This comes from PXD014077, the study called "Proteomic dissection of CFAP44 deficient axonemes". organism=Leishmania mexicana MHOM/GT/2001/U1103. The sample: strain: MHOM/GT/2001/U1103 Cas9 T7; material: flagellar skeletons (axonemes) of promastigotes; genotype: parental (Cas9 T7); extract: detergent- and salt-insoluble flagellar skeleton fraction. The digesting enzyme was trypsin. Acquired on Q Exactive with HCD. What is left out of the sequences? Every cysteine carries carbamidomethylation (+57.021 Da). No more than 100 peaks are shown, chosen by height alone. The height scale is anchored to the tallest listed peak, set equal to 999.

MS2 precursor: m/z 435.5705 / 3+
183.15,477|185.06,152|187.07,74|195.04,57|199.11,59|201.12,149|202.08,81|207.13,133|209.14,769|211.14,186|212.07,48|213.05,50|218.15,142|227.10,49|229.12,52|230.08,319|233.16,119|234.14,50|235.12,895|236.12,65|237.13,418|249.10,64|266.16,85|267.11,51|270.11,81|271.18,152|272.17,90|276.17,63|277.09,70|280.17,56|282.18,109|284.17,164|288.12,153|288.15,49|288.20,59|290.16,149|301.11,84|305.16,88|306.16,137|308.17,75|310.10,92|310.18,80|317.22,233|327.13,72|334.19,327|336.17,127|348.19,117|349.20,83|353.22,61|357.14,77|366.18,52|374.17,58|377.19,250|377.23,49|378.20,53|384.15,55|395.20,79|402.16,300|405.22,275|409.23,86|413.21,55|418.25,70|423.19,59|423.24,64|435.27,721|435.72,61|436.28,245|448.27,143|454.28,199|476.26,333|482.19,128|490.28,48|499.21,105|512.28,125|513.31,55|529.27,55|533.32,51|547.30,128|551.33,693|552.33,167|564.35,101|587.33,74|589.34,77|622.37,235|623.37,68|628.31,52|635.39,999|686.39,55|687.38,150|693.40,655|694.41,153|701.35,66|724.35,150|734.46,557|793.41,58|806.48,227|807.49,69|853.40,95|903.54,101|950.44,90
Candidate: TADNPLAAPHVAK
Estimated confidence: 99%
Not ruled out: none in contention
Modifications: none; Explained intensity: 34%; Bond coverage: 9 of 12; Neutral mass: 1303.690 Da; Order not shown by the fragments: T1-D3, A12-K13
Identified fragments: y2 +AK 218.15, y3 +V 317.22, y4 +H 454.28, y5 +P 551.33, y5++ 276.17, y6 +A 622.37, y7 +A 693.40, y8 +L 806.48, y9 +P 903.54, b3 +TAD 288.12, b4 +N 402.16, b5 +P 499.21, y2-NH3 201.12, b3-H2O 270.11, b4-H2O 384.15, b5-NH3 482.19, a4 374.17, int PLA 282.18, int ADN 301.11, int APH 306.16, int DNP 327.13, int PHV 334.19, int PLAA 353.22, int AAPH 377.19, int APHV 405.22, int PLAAPH 587.33, int AAPH 13C 378.20, y5 13C 552.33, y6 13C 623.37, y7 13C 694.41, y8 13C 807.49